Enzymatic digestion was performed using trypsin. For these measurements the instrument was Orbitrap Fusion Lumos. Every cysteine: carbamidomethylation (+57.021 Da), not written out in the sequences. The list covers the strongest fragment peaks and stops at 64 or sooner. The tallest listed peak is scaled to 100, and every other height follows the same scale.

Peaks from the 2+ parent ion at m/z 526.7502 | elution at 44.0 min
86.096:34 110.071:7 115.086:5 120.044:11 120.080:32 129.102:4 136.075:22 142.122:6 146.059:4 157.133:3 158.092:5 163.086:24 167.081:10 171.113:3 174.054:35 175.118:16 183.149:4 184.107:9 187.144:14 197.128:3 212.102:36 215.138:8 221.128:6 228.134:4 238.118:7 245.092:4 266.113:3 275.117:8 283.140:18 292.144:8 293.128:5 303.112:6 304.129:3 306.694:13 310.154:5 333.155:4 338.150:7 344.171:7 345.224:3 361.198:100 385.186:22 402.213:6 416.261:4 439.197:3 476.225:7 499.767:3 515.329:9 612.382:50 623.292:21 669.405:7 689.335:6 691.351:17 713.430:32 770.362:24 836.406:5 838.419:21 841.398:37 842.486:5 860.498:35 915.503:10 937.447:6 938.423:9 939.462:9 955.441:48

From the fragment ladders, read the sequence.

The neutral mass of the precursor (m/z 526.7502, 2+) is 1051.486 Da.

y ladder as read from the C-terminus, with water plus a proton (19.018) as the base:
y1 175.118: +156.100 = R
y2 361.198: +186.080 = W
y3 476.225: +115.027 = D
y4 623.292: +147.067 = F
y5 770.362: +147.070 = F
y6 841.398: +71.036 = A
y7 955.441: +114.043 = N
Difference between MH+ and the last y ion: 97.05 = P

In the b series, reading runs from the N-terminus and begins at a proton (1.007):
b2 212.102: +211.095 = maybe N + P; order not shown
b3 283.140: +71.038 = A

The peptide that matches is PNAFFDWR, with a calculated mass of 1051.488 Da.

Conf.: 99%
Peak labels:
  175.12 y(1)
  361.20 y(2)
  476.23 y(3)
  623.29 y(4)
  770.36 y(5)
  841.40 y(6)
  955.44 y(7)
  212.10 b(2)
  283.14 b(3)
  158.09 y(1)-NH3
  344.17 y(2)-NH3
  938.42 y(7)-NH3
  266.11 b(3)-NH3
  184.11 a(2)
  333.16 int(NAF)
  120.08 immonium F